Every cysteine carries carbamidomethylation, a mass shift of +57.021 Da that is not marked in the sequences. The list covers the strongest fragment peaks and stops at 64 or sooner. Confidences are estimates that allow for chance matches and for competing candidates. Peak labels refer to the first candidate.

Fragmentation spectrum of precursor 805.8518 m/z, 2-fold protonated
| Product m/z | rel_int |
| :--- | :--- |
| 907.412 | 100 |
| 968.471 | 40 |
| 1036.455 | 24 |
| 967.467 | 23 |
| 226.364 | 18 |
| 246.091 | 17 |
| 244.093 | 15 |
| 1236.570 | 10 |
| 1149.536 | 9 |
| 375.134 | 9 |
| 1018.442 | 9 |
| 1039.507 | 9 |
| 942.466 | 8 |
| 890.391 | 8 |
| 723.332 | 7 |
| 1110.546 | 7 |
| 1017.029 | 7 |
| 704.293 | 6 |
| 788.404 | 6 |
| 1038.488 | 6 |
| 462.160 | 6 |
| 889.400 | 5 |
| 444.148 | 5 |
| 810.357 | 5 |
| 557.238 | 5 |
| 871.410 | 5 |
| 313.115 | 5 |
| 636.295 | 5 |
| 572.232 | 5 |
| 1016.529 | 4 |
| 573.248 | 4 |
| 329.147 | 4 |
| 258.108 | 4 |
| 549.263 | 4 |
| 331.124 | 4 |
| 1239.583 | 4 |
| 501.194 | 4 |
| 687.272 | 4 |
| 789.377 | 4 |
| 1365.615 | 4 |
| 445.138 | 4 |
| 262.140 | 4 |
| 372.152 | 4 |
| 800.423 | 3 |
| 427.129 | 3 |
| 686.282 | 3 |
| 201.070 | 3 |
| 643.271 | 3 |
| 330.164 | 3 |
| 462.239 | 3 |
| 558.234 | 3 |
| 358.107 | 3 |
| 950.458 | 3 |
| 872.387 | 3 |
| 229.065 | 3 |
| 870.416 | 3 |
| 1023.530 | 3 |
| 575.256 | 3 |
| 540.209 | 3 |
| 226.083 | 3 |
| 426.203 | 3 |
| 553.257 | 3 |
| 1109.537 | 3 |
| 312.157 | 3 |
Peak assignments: 229.065 -> b2-NH3 | 246.091 -> b2 | 312.157 -> internal ESL-H2O | 313.115 -> internal NES-H2O | 330.164 -> internal ESL | 331.124 -> internal NES | 358.107 -> b3-NH3 | 375.134 -> b3 | 445.138 -> b4-NH3 | 549.263 -> y6 | 557.238 -> b5-H2O | 575.256 -> b5 | 636.295 -> y7 | 686.282 -> b6-H2O | 687.272 -> b6-NH3 | 704.293 -> b6 | 723.332 -> y8 | 810.357 -> y9 | 889.400 -> y10-H2O | 890.391 -> y10-NH3 | 907.412 -> y10 | 1018.442 -> y11-H2O | 1036.455 -> y11 | 1149.536 -> y12 | 1236.570 -> y13 | 1365.615 -> y14
Top candidate: MNESLEPSSSSGSNGK
ID confidence: 0.99
Formula: C62H103N19O29S | Species: Homo sapiens | Precursor neutral mass: 1609.689 Da
Another precursor seems to contribute: DQQEAAPPGSVDHMK, charge 2, m/z 805.37; its peaks: 244.093 -> b2 | 372.152 -> b3 | 501.194 -> b4 | 572.232 -> b5 | 643.271 -> b6 | 870.416 -> y8 | 967.467 -> y9 | 1109.537 -> y11

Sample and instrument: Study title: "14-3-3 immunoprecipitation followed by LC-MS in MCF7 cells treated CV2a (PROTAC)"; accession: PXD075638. In terms of species, the sample is from Homo sapiens. Sample details: strain: MCF7; material: cells; extract: pan-14-3-3 immunoprecipitation. The proteins were cleaved with trypsin. Run on Orbitrap Exploris 480, fragmented with HCD.